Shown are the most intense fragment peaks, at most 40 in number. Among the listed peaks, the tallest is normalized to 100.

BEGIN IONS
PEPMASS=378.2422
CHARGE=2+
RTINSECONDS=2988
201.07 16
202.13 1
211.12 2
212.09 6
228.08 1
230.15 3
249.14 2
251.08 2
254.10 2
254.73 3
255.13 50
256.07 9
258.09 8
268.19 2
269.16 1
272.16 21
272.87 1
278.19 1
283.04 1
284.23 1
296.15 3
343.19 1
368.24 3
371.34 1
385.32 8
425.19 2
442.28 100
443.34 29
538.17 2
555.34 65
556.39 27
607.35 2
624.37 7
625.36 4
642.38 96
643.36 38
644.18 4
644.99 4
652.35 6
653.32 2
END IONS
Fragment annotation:
272.16,y2 +PR
385.32,y3 +L
442.28,y4 +G
555.34,y5 +I
642.38,y6 +S
201.07,b2 +LS
255.13,y2-NH3
368.24,y3-NH3
425.19,y4-NH3
624.37,y6-H2O
296.15,b3-H2O
443.34,y4 M+1
556.39,y5 M+1
643.36,y6 M+1
Assignment: LSIGLPR (prob. 99%)
PTMs: none
Precursor mass error: -0.4 ppm
Matched intensity: 87%
Observed mass: 754.470 Da

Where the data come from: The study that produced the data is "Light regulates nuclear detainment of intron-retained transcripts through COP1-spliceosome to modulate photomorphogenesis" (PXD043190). Derived from Arabidopsis thaliana. Proteolysis was carried out with trypsin. Instrument used: Orbitrap Fusion. Fragmentation used: HCD. MS2 resolution: low (0.5 m/z tolerance).